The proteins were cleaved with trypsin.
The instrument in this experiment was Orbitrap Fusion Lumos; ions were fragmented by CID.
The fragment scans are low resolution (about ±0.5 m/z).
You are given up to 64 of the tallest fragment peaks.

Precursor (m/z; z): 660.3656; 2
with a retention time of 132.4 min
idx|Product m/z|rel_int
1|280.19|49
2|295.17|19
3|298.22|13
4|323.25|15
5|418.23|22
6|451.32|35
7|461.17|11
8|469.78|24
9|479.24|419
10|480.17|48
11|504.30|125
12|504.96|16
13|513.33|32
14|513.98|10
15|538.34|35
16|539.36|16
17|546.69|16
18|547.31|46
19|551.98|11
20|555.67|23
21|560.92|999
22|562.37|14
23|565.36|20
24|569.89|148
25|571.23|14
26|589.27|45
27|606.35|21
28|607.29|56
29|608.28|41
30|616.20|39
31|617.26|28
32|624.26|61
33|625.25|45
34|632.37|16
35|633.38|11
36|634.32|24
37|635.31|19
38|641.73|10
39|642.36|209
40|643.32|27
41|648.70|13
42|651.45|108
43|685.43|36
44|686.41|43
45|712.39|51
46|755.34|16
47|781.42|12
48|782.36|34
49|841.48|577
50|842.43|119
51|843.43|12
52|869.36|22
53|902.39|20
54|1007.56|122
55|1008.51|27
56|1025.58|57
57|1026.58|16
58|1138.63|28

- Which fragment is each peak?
  y2 +LY = 295.17, y4 +PS = 479.24, b1 +(tmtpro)-I = 418.23, b3 +FF = 712.39, b4 +E = 841.48, b6 +PS = 1025.58, b7 +L = 1138.63, b2-H2O = 547.31, b6-H2O = 1007.56, prec-H2O^2+ = 651.45, y4 isotope = 480.17, b4 isotope = 842.43, b6-H2O isotope = 1008.51, b6 isotope = 1026.58

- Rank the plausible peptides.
  (tmtpro)-IFFEPSLY [almost certain, 99%]

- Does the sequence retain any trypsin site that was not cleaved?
  None.

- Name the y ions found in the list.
  y2 and y4.

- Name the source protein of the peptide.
  Sodium/calcium exchanger 2 (Slc8a2, P48768), residues 396 to 403.